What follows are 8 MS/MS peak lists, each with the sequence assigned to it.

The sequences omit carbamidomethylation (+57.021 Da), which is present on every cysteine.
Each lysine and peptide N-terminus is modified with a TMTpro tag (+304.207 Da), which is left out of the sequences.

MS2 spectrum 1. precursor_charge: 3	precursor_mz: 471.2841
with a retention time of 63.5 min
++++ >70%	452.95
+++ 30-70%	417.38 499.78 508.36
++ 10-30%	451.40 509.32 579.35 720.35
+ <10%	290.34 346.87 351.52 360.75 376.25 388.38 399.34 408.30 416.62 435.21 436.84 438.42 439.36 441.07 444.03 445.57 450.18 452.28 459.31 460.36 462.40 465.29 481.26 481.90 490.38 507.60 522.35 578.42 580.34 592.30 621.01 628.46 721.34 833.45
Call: ASEQLAGK - firm, 99%
Formula: C49[13C]14H108N12[15N]4O19
Neutral mass: 1410.830 Da
Order not shown by the fragments: A1-Q4
What each peak is: 290.34 [y3 2+]; 346.87 [y4 2+]; 360.75 [b4 2+]; 417.38 [b5 2+]; 451.40 [y1]; 452.28 [y1 13C]; 452.95 [b6 2+]; 481.26 [b7 2+]; 508.36 [y2]; 509.32 [y2 13C]; 579.35 [y3]; 580.34 [y3 13C]; 720.35 [b4]; 721.34 [b4 13C]

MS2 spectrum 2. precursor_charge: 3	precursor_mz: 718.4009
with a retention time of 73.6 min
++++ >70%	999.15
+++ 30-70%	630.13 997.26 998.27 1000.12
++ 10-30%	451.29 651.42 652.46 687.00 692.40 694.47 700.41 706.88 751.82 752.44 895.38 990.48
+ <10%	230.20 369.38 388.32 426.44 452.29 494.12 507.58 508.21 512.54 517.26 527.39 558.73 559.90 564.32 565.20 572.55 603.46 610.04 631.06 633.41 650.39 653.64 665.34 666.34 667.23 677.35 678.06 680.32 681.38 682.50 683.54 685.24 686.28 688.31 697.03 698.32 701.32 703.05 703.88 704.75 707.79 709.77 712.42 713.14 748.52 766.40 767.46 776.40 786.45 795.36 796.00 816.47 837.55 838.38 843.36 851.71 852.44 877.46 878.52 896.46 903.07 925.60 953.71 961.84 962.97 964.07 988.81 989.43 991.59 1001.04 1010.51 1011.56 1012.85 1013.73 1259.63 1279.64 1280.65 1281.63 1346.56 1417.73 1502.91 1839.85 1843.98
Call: KNYEDEDSLK - firm, 99%
Formula: C76[13C]21H156N16[15N]6O31
Neutral mass: 2152.181 Da
Order not shown by the fragments: K1-E4
What each peak is: 451.29 [y1]; 452.29 [y1 13C]; 564.32 [y2]; 565.20 [y2 13C]; 572.55 [b4 2+]; 630.13 [b5 2+]; 633.41 [y3-H2O]; 651.42 [y3]; 652.46 [y3 13C]; 694.47 [b6 2+]; 712.42 [p-H2O 3+]; 748.52 [y4-H2O]; 751.82 [b7 2+]; 766.40 [y4]; 795.36 [b8 2+]; 895.38 [y5]; 896.46 [y5 13C]; 1010.51 [y6]; 1502.91 [b7]

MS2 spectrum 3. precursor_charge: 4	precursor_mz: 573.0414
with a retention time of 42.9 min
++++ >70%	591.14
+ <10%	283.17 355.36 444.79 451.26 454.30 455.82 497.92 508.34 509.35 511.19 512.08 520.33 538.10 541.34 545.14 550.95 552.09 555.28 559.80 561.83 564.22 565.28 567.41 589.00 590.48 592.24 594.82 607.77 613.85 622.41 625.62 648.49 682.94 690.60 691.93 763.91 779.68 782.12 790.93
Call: SQSSDTEQQSPTSGGGK - good, 90%
Formula: C80[13C]14H155N23[15N]4O38
Neutral mass: 2288.136 Da
Order not shown by the fragments: S1-Q2, S3-Q8, S10-G15
What each peak is: 451.26 [y1]; 497.92 [y8 2+]; 508.34 [y2]; 509.35 [y2 13C]; 520.33 [b2]; 561.83 [y9 2+]; 648.49 [b9 2+]

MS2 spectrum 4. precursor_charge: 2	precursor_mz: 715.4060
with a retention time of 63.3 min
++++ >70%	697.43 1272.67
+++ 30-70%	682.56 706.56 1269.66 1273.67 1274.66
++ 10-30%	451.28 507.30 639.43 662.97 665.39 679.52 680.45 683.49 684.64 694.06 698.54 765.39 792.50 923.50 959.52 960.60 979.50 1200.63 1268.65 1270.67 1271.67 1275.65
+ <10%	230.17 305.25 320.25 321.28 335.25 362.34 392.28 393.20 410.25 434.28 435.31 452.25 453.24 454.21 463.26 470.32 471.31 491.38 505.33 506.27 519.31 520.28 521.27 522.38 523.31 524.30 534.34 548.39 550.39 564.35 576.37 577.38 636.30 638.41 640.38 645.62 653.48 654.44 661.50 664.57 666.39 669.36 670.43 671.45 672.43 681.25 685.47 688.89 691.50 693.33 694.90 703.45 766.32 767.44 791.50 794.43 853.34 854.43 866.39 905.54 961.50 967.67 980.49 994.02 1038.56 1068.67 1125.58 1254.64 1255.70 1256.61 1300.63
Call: SDEETLK - good, 90%
Formula: C49[13C]14H106N10[15N]4O22
Neutral mass: 1428.797 Da
Order not shown by the fragments: none
What each peak is: 392.28 [b1]; 434.28 [y1-NH3]; 451.28 [y1]; 452.25 [y1 13C]; 507.30 [b2]; 564.35 [y2]; 636.30 [b3]; 665.39 [y3]; 666.39 [y3 13C]; 706.56 [p-H2O 2+]; 765.39 [b4]; 766.32 [b4 13C]; 794.43 [y4]; 866.39 [b5]; 905.54 [y5-H2O]; 923.50 [y5]; 979.50 [b6]; 980.49 [b6 13C]; 1038.56 [y6]

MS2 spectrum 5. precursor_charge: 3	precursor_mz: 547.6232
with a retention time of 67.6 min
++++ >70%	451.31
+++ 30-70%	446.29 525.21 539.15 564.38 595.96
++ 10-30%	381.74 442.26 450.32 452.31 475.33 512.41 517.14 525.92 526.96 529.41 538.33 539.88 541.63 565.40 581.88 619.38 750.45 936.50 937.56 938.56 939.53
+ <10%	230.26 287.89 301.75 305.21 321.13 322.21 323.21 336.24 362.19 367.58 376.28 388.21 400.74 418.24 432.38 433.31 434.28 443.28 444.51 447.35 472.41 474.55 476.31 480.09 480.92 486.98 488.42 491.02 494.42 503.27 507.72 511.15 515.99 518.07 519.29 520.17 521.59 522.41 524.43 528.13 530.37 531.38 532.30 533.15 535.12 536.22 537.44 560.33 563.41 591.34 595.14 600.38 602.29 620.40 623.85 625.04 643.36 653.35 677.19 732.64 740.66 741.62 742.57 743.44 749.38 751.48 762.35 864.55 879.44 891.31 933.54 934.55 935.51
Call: HCCEWIK - firm, 99%
Formula: C60[13C]14H115N15[15N]4O18S2
Neutral mass: 1639.848 Da
Order not shown by the fragments: none
What each peak is: 381.74 [b3 2+]; 442.26 [b1]; 443.28 [b1 13C]; 446.29 [b4 2+]; 451.31 [y1]; 452.31 [y1 13C]; 539.15 [b5 2+]; 541.63 [p-H2O 3+]; 564.38 [y2]; 565.40 [y2 13C]; 595.96 [b6 2+]; 602.29 [b2]; 750.45 [y3]; 751.48 [y3 13C]; 762.35 [b3]; 879.44 [y4]; 891.31 [b4]

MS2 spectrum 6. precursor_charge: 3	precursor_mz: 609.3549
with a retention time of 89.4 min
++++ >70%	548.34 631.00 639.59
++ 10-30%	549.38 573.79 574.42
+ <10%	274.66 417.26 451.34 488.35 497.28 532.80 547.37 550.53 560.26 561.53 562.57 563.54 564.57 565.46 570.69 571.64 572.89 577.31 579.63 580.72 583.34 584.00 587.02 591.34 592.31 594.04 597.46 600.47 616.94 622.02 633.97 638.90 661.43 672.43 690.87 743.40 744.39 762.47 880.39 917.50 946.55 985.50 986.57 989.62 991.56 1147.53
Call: GTGSADSIATLPK - firm, 99%
Formula: C67[13C]14H138N16[15N]4O26
Neutral mass: 1825.043 Da
Order not shown by the fragments: G1-I8, P12-K13
What each peak is: 488.35 [b8-H2O 2+]; 497.28 [b8 2+]; 532.80 [b9 2+]; 548.34 [y2]; 549.38 [y2 13C]; 574.42 [b10-H2O 2+]; 583.34 [b10 2+]; 631.00 [b11-H2O 2+]; 639.59 [b11 2+]

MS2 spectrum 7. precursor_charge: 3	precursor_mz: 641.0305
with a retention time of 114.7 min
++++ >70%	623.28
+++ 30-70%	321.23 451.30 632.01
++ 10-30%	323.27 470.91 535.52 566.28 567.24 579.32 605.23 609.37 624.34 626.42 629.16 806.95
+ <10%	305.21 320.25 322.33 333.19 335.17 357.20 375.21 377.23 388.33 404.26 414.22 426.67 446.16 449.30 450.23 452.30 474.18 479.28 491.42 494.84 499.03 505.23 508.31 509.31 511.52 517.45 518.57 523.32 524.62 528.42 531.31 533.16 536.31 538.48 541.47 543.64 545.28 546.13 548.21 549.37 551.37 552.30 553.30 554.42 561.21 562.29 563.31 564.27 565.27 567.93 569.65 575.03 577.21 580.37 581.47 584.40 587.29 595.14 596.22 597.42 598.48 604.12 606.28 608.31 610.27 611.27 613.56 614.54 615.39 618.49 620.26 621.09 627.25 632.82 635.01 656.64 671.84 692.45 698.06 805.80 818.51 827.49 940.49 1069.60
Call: M[Oxidation]VYLLECLQK - good, 90%
Formula: C74[13C]14H147N15[15N]4O23S2
Neutral mass: 1920.070 Da
Order not shown by the fragments: M1-V2, Y3-L4
What each peak is: 451.30 [y1]; 470.91 [b5 2+]; 535.52 [b6 2+]; 551.37 [b2]; 552.30 [b2 13C]; 579.32 [y2]; 580.37 [y2 13C]; 692.45 [y3]; 827.49 [b4]; 940.49 [b5]; 1069.60 [b6]

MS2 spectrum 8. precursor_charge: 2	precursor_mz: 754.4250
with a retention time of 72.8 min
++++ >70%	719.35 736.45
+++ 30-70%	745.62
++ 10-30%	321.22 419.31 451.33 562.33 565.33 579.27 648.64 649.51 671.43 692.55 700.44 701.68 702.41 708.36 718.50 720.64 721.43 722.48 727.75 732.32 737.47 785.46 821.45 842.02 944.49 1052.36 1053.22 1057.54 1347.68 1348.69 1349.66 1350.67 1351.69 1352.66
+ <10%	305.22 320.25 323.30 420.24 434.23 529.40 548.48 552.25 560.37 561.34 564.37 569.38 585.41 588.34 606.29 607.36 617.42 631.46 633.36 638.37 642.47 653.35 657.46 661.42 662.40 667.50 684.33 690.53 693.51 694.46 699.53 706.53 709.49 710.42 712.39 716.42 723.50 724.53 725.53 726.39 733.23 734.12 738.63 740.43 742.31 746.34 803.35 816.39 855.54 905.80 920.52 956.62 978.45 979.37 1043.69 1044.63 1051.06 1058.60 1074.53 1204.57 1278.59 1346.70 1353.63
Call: CSTYQIK - good, 90%
Formula: C54[13C]14H112N12[15N]4O19S
Neutral mass: 1506.835 Da
Order not shown by the fragments: none
What each peak is: 434.23 [y1-NH3]; 451.33 [y1]; 552.25 [b2]; 564.37 [y2]; 653.35 [b3]; 692.55 [y3]; 693.51 [y3 13C]; 745.62 [p-H2O 2+]; 816.39 [b4]; 855.54 [y4]; 944.49 [b5]; 956.62 [y5]; 1043.69 [y6]; 1044.63 [y6 13C]; 1057.54 [b6]; 1058.60 [b6 13C]

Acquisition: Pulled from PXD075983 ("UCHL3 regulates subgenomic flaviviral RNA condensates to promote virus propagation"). The analysed material came from Homo sapiens. The study asks which host proteins associate with Zika virus subgenomic flaviviral RNA (sfRNA) during infection. HEK293 cells expressing a BoxB-tagged sfRNA or a control RNA motif together with the BASU biotin ligase were infected with Zika virus or mock-infected, and biotinylated proteins were captured on streptavidin and quantified by isobaric-labelled LC-MS/MS. Sample details: strain: HEK293; material: streptavidin pulldown of cell lysate; extract: biotinylated proteins (BASU proximity labelling, streptavidin enrichment); mixed conditions: ZIKV sfRNA-BoxB or control RNA motif, Zika virus or mock infection. Protein cleavage by trypsin. For these measurements the instrument was Q Exactive HF and fragmentation was done by CID. Low-resolution MS/MS; allow 0.5 m/z on fragment masses.